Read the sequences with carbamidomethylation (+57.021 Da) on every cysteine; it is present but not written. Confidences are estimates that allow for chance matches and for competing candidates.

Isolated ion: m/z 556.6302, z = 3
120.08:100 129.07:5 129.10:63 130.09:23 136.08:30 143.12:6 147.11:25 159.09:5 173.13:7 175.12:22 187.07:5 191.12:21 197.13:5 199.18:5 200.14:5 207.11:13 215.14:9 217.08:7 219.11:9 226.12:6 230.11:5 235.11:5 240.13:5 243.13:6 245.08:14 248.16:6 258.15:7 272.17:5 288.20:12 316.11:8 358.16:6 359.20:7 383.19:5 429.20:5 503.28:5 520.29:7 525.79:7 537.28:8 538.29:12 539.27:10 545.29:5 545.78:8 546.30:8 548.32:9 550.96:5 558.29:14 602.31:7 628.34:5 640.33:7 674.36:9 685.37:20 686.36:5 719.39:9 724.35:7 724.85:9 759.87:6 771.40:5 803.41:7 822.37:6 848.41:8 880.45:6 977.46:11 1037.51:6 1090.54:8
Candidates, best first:
1. LREFQESFKNIEK (0.99)
Molecular formula: C75H118N20O23; Monoisotopic mass: 1666.8679 Da; Protein's organism: Homo sapiens; Observed mass: 1666.869 Da
Assigned peaks: 120.08 = imm. F, 129.10 = y1-H2O+, 147.11 = y1+, 130.09 = y1-NH3+, 191.12 = b3-H2O++, 674.36 = b5+, 546.30 = b4+, 258.15 = y2-H2O+, 640.33 = b10++, 803.41 = b6+, 1037.51 = b8+, 550.96 = parent-NH3+++, 503.28 = y4+

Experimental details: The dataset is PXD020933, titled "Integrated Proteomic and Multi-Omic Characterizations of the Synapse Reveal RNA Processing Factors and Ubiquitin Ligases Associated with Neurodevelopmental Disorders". The study covers Homo sapiens and Mus musculus. Recorded for this sample: strain: hiPSC-derived induced neurons; material: induced neurons; time: 3 weeks; extract: postsynaptic density fraction. The digestion used trypsin. Mass spectrometer Q Exactive, fragmentation HCD.